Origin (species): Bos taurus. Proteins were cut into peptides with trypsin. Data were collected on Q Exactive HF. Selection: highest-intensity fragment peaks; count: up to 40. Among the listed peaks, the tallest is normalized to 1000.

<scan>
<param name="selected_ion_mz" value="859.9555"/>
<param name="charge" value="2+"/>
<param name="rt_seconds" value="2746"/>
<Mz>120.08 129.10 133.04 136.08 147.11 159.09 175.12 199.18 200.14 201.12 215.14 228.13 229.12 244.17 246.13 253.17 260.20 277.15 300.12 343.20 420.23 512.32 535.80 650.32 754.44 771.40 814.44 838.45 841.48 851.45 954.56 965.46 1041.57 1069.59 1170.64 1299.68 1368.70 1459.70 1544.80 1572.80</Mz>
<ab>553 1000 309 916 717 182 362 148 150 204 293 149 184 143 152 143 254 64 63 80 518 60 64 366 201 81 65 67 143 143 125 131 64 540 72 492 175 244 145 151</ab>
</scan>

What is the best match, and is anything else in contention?
IRELLESLDTEC[Carbamidomethyl]IK 0.99

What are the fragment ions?
129.10 is y1-H2O+, 133.04 is imm(C(cam)), 147.11 is y1+, 201.12 is SL internal, 229.12 is LD internal, 253.17 is b2-NH3+, 260.20 is y2+, 420.23 is y3+, 512.32 is b4+, 650.32 is y5+, 754.44 is b6+, 841.48 is b7+, 851.45 is precursor-NH3++, 954.56 is b8+, 965.46 is y8+, 1069.59 is b9+, 1170.64 is b10+, 1299.68 is b11+, 1459.70 is b12+, 1544.80 is a13+, 1572.80 is b13+

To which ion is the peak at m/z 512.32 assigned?
The annotation at m/z 512.32 is b4+, which stands for the first 4 residues (IREL), charge 1+.